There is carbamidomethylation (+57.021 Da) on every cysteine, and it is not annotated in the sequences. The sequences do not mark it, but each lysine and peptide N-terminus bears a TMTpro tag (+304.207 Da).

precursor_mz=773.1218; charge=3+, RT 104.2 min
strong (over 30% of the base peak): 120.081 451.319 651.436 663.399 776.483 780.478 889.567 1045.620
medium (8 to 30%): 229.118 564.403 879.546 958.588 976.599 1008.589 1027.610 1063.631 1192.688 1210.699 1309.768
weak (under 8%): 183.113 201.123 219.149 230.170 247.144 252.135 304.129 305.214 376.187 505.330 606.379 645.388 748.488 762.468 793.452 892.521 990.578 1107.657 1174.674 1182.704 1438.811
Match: SLTGLLSSFVEVESIK - confident
Elemental formula: C93[13C]14H179N19[15N]4O32 | Calculated monoisotopic mass: 2316.3438 Da | Precursor mass error: -0.1 ppm | Cleavages seen: 14 of 15 | Source protein: E3 ubiquitin-protein ligase UBR4 (Ubr4, Q2TL32) | Protein positions: 4251-4266 | Organism: Rattus norvegicus | Observed mass: 2316.344 Da
Peak labels:
immonium F 120.081
internal LS-H2O 183.113
internal LS 201.123
internal FV-CO 219.149
internal VE 229.118
internal FV 247.144
tag ion 305.214
internal FVE 376.187
y1+ 451.319
b2+ 505.330
y2+ 564.403
b3+ 606.379
b4-H2O+ 645.388
y3+ 651.436
b4+ 663.399
a5+ 748.488
y4-H2O+ 762.468
b5+ 776.483
y4+ 780.478
y5+ 879.546
b6+ 889.567
b7-H2O+ 958.588
b7+ 976.599
y6-H2O+ 990.578
y6+ 1008.589
b8-H2O+ 1045.620
b8+ 1063.631
y7+ 1107.657
a9+ 1182.704
b9-H2O+ 1192.688
b9+ 1210.699
b10+ 1309.768
b11+ 1438.811

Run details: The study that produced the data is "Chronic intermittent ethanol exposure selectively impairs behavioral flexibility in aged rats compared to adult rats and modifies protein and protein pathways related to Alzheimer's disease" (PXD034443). Taxonomy: Rattus norvegicus. The sample: material: hippocampus; time: aged (70 weeks old at start); tmt mix: ethanol gavage and water gavage rats; fraction: 18. Proteins were subjected to digestion with trypsin. Source instrument: Q Exactive HF.